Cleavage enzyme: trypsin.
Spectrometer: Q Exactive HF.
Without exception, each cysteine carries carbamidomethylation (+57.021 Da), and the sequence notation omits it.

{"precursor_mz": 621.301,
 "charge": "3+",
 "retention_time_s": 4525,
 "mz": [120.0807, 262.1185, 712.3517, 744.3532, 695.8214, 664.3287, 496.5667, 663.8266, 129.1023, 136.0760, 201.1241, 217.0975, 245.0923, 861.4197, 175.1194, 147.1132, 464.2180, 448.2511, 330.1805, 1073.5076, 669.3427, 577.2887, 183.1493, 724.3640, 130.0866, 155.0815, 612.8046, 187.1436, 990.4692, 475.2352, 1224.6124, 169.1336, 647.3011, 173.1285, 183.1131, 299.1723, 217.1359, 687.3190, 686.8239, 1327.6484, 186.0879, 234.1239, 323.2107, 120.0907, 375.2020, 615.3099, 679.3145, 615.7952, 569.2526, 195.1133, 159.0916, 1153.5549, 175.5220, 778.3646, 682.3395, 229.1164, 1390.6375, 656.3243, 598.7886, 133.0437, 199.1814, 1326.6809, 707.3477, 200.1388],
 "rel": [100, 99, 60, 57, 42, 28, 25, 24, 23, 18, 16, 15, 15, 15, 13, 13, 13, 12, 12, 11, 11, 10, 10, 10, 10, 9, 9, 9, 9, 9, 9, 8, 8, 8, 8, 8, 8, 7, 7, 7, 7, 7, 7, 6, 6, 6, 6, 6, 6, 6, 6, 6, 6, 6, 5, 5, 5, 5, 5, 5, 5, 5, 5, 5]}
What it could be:
#1 FNLPPGVM[Oxidation]EHFETATR, near certain, 99%
Modified residues: oxidation on M8; Monoisotopic mass: 1860.8829 Da; Explained intensity: 66%; Cleavages seen: 11 of 15; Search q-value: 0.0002; Measured neutral mass: 1860.881 Da; Order taken from the database: F1-N2, G6-V7, T13-T15
Peak labels:
  120.0807 Imm-F
  262.1185 b2
  712.3517 y13-CH4SO²⁺
  744.3532 y13²⁺
  695.8214 y12²⁺
  664.3287 y12-CH4SO²⁺ isotope
  496.5667 y13³⁺
  663.8266 y12-CH4SO²⁺
  245.0923 b2-NH3
  861.4197 y7
  175.1194 y1
  448.2511 y4
  330.1805 y3-NH3
  1073.5076 y9-CH4SO
  577.2887 y5
  724.3640 y6
  155.0815 PG internal
  990.4692 y8
  647.3011 y11²⁺
  687.3190 y12-NH3²⁺
  686.8239 y12-H2O²⁺
  234.1239 a2
  375.2020 b3
  569.2526 y9²⁺
  195.1133 PP internal
  1390.6375 y12
  707.3477 y6-NH3